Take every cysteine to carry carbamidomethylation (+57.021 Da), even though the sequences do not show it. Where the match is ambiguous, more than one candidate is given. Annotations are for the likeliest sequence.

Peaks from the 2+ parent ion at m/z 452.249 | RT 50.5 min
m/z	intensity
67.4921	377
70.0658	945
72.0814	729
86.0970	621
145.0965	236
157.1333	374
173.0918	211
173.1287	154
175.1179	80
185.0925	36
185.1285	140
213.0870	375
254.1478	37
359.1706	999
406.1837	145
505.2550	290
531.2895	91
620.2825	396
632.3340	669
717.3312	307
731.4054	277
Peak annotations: y1 +R (175.1179); y4 +ENL (531.2895); y5 +T (632.3340); y6 +V (731.4054); b2 +AT (173.0918); b3-H2O (254.1478); a2 (145.0965); imm(V) (72.0814); imm(L/I) (86.0970)
Top hit: ATVTENLR (confidence 98%)
Elemental formula: C37H66N12O14
Theoretical neutral mass: 902.4821 Da
Intensity explained: 39%
Cleavages seen: 4 of 7
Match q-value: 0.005
From protein: 3-oxoacyl-[acyl-carrier-protein] synthase 1 (fabB, Q88FC3)
Neutral mass: 902.483 Da

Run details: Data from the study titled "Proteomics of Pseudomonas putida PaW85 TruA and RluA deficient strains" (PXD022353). Species of origin: Pseudomonas putida KT2440. The enzyme used for digestion was trypsin. Measurements were performed with LTQ Orbitrap XL as the instrument.